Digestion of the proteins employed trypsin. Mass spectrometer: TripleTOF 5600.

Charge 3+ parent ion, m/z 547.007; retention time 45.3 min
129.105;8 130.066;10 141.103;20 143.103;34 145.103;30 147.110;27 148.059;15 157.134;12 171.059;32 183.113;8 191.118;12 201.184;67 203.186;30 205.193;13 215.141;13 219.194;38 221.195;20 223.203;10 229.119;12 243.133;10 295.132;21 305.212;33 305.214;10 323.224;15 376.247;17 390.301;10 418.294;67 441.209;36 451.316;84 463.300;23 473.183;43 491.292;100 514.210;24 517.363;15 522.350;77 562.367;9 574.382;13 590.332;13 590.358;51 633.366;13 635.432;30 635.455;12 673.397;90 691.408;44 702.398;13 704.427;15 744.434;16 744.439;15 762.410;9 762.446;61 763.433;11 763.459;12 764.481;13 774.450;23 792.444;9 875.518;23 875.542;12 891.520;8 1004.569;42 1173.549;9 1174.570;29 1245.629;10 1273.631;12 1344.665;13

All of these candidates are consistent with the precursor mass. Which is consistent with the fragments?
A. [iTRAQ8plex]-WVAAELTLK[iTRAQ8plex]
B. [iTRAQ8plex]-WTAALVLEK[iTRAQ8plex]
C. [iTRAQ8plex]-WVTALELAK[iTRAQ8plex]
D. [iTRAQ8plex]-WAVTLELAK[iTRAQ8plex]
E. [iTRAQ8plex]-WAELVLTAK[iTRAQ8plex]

Result: C, [iTRAQ8plex]-WVTALELAK[iTRAQ8plex]. Ion matches (b and y): 3 for A, 2 for B, 10 for C, 8 for D and 3 for E.

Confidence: 0.99
Assigned peaks: int(LE) = 243.133 | cleaved tag = 305.212 | y1 = 451.316 | a1 = 463.300 | b1 = 491.292 | y2 = 522.350 | a2 = 562.367 | b2 = 590.358 | y3 = 635.432 | b3-H2O = 673.397 | b3 = 691.408 | b4-H2O = 744.434 | b4 = 762.446 | y4 = 764.481 | b5 = 875.518 | b6 = 1004.569